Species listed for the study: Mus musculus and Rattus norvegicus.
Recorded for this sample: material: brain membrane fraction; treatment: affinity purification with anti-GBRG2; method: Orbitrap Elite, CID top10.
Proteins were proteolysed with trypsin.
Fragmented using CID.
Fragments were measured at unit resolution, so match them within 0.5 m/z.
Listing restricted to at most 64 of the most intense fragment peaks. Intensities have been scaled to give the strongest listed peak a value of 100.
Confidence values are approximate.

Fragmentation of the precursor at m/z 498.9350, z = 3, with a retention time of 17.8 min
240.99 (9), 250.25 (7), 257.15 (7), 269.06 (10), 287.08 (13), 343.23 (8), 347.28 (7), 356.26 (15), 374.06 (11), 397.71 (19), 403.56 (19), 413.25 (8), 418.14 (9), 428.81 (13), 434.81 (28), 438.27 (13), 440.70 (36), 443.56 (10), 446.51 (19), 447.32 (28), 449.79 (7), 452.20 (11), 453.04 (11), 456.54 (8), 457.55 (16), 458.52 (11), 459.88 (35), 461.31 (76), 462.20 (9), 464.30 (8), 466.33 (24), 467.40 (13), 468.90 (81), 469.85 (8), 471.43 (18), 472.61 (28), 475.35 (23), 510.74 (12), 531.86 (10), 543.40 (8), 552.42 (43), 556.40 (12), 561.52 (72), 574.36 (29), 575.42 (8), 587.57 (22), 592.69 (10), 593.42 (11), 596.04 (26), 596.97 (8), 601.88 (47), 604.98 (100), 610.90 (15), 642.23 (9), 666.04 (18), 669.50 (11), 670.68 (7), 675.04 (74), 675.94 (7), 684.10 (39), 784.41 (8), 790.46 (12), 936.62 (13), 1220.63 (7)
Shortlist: {"[Formyl]-EESGKPGAHVTVKK": 0.85}
Elemental formula: C64H107N19O22; Theoretical neutral mass: 1493.7838 Da; Error: -0.4 ppm; Share of listed intensity explained: 57%; Bonds covered: 9 of 13; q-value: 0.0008; Neutral mass: 1493.783 Da; Order not shown by the fragments: G4-K5, P6-A8, T11-V12
Assignments: 257.15 y2-H2O+; 269.06 b2-H2O+; 287.08 b2+; 347.28 y6-H2O++; 374.06 b3+; 452.20 b9-H2O++; 459.88 y9-H2O++; 461.31 b9++; 468.90 y9++; 475.35 y4+; 510.74 b10++; 552.42 b11-H2O++ or y11-H2O++; 556.40 y5-H2O+; 561.52 y11++ or b11++; 574.36 y5+; 575.42 y5+ isotope; 601.88 b12-H2O++; 604.98 y12++; 610.90 b12++; 666.04 b13-H2O++; 669.50 y13++; 675.04 b13++; 784.41 b8+; 936.62 y9+; 1220.63 b12+